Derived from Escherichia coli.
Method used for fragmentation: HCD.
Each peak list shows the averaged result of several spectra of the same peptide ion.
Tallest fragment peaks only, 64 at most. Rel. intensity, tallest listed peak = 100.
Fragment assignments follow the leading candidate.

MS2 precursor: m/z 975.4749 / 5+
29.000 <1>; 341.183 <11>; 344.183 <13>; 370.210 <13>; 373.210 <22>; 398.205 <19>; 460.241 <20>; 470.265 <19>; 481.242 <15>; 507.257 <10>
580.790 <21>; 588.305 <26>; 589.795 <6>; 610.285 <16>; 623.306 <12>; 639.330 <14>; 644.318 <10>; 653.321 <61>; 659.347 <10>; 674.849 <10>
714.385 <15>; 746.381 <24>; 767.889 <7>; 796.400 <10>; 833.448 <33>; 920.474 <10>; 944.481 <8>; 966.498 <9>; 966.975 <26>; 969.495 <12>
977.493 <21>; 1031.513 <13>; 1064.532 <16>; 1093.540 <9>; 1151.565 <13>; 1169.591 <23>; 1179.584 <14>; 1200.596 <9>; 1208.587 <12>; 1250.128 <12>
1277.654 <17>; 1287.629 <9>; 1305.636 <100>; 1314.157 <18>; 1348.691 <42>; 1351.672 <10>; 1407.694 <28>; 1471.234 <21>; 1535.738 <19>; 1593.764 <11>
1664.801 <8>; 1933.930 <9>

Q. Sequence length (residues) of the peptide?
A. 48 residues in total.

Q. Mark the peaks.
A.
y3	373.210
internal PSGGV	398.205
y4	460.241
b10-H2O(2+)	507.257
b11-H2O(2+)	580.790
b11(2+)	589.795
y5	623.306
b12(2+)	639.330
y13-H2O(2+)	644.318
y13(2+)	653.321
b6	659.347
b13(2+)	674.849
b7	746.381
b14(2+)	767.889
b15(2+)	796.400
y7	833.448
y8	920.474
b9	944.481
y20(2+)	966.975
y9	977.493
b10	1031.513
y10	1064.532
y11	1151.565
b24(2+)	1200.596
y12	1208.587
b25(2+)	1250.128
b12	1277.654
y13-H2O	1287.629
y13	1305.636
b26(2+)	1314.157
b13	1348.691
b28(2+)	1471.234
y15	1535.738

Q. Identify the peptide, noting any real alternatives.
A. RISNSTSPTSFVAWGGGAGTTHLNVQWQPSGGVTEPGSSGSPIYSPEK
Confidence: 0.99
Close rivals: n/a

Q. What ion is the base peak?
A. The ion y13 accounts for m/z 1305.636: the last 13 residues (PGSSGSPIYSPEK), charge 1+.